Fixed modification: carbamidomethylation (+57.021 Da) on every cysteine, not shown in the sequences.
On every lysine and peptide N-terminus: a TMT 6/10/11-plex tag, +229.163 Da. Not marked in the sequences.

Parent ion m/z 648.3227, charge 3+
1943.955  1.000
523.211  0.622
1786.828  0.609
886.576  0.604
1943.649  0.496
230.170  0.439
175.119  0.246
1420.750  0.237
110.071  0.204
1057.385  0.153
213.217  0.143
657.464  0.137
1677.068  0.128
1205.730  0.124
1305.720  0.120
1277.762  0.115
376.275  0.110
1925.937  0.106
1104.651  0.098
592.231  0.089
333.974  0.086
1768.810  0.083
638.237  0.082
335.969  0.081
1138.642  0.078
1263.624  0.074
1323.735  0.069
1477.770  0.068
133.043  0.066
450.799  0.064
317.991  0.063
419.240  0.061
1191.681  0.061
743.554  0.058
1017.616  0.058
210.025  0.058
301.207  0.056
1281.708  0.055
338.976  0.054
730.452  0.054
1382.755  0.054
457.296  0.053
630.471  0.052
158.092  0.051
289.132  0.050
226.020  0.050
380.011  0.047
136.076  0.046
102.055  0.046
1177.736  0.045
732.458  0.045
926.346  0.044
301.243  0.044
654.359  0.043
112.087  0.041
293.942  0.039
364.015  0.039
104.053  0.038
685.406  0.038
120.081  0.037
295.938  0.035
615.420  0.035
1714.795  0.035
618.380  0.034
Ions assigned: y1 at 175.119 | y4 at 523.211 | y5 at 638.237 | y8 at 926.346 | y9 at 1057.385 | b1 at 301.207 | b4 at 886.576 | b5 at 1017.616 | b6 at 1104.651 | b7 at 1191.681 | b8 at 1305.720 | b9 at 1420.750 | b10 at 1477.770 | y1-NH3 at 158.092 | y2-NH3 at 289.132 | a2 at 630.471 | a3 at 743.554 | M immonium at 104.053 | R-NH3 immonium at 112.087 | C(cam) immonium at 133.043 | intact tag at 230.170
Interpretation: AKIDMSSNN[+0.9840]GCMR
Assignment confidence: confident
Mods: deamidation on N9
Chemical formula: C72[13C]8H137N21[15N]2O26S3
Intensity explained: 40%
Protein match: Bifunctional glutamate/proline--tRNA ligase (EPRS1, P07814)
Taxon: Homo sapiens
Residues the ladder does not order: K2-D4, C11-M12

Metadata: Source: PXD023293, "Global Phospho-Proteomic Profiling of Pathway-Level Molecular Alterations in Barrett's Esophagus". The specimen is from Homo sapiens. Recorded for this sample: material: esophageal biopsy; multiplexed: Barrett's esophagus, paired adjacent normal and non-Barrett's control biopsies. The digest was prepared with trypsin. Instrument of acquisition: Q Exactive HF-X. Fragments with a clear isotope pattern were recalculated as singly charged ions.